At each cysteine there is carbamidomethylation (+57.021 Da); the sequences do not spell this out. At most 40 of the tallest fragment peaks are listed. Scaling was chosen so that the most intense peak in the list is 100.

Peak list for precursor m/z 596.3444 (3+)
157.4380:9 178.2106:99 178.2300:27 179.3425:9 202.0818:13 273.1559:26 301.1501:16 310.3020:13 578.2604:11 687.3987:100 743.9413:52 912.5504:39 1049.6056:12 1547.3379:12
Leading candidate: SGGVLPNIHPELLAK(gg)K, 85%; else anything else, 15%
Mods: a diglycine remnant of ubiquitin on K15
Molecular formula: C80H135N23O23
Calculated monoisotopic mass: 1786.0101 Da
Precursor mass error: +0.7 ppm
Share of listed intensity explained: 59%
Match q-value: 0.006
Source protein: Core histone macro-H2A.1 (MACROH2A1, O75367)
Organism: Homo sapiens
Order taken from the database: S1-G3, P6-I8, P10-K16
Matched peaks:
157.4380 9 none
178.2106 99 none
178.2300 27 none
179.3425 9 none
202.0818 13 b3
273.1559 26 a4
301.1501 16 b4
310.3020 13 none
578.2604 11 none
687.3987 100 y11(2+)
743.9413 52 y12(2+)
912.5504 39 y7
1049.6056 12 y8
1547.3379 12 none

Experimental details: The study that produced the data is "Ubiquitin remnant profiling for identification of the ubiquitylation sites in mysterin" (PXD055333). organism=Homo sapiens. Sample conditions: strain: HEK293T; material: cells; genotype: mysterin RING finger and ATPase mutant (H4014N/K2426A/K2775A) overexpression; extract: K-ε-GG ubiquitin remnant peptide enrichment. Protein digestion was performed with trypsin. Instrument: Orbitrap Fusion Lumos; fragmentation: HCD.